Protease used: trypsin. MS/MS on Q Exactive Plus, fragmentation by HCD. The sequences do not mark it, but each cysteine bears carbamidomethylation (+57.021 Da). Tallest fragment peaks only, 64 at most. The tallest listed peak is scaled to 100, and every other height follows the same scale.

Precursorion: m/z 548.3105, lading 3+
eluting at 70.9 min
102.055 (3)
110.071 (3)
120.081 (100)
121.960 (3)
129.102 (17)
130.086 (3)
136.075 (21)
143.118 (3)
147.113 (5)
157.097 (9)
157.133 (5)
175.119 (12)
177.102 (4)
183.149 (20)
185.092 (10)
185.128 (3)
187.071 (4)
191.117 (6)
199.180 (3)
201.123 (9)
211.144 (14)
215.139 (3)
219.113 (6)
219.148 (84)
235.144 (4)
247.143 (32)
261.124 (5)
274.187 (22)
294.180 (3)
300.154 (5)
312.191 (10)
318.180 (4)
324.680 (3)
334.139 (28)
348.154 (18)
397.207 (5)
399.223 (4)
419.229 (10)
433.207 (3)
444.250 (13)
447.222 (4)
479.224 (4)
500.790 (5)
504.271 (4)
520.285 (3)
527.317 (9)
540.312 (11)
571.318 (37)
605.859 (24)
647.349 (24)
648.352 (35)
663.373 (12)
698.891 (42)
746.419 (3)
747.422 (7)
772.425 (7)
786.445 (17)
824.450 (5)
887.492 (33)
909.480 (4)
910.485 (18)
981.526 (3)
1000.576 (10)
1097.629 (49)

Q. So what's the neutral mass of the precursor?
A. 1641.910 Da, found by subtracting 1.00728 from the m/z and multiplying the difference by 3.

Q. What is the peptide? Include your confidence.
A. VFADIPITSKPAEVR, probability 0.99

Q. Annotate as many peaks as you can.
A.
y1 175.119
y2 274.187
y5 571.318
y7 786.445
y8 887.492
y8²⁺ 444.250
y9 1000.576
y9²⁺ 500.790
y10 1097.629
y11²⁺ 605.859
y12²⁺ 663.373
y13²⁺ 698.891
y14²⁺ 772.425
b2 247.143
b3 318.180
b4 433.207
y10-H2O²⁺ 540.312
a2 219.148
int(IP-CO) 183.149
int(AD) 187.071
int(FA-CO) 191.117
int(IP) 211.144
int(IT) 215.139
int(FA) 219.113
int(PIT-H2O) 294.180
int(ADI) 300.154
int(PIT) 312.191
int(FAD) 334.139
int(ADIP) 397.207
int(PITS) 399.223
int(FADI) 447.222
int(PITSK) 527.317
imm E 102.055
imm F 120.081

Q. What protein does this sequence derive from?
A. Large ribosomal subunit protein uL16m (RPL16, P26862), residues 68 to 82.

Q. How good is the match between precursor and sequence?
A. Error +0.4 ppm vs. calculated m/z 548.3103.

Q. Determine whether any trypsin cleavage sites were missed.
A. None.

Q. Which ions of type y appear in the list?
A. y1, y2, y5, y7, y8, y9, y10, y11, y12, y13 and y14.